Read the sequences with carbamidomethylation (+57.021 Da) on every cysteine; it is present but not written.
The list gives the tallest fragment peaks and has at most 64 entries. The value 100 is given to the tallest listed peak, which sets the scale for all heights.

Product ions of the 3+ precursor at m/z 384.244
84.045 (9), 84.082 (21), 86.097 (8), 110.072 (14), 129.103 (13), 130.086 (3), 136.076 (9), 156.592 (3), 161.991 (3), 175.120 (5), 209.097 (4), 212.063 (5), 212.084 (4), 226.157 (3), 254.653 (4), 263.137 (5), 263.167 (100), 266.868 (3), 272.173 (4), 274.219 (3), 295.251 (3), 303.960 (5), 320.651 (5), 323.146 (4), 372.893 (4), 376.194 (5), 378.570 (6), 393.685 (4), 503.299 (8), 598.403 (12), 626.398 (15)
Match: KVIREPRPR - 90%
Modifications: none
Formula: C50H91N19O12
Monoisotopic mass: 1149.7095 Da
Bond coverage: 3 of 8
Protein's organism: Mus musculus
Residues whose order the peaks leave open: K1-E5, P6-R7
Interpreted peaks:
84.05: imm E-H2O
84.08: imm K-NH3
86.10: imm L/I
175.12: y1
254.65: y4-NH3++
263.17: y4++
272.17: y2
378.57: p-NH3+++
503.30: y8-NH3++
598.40: a5
626.40: b5

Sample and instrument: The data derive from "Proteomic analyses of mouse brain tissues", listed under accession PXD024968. Organism(s): Mus musculus. The protease here was trypsin. Run on Q Exactive HF, fragmented with HCD.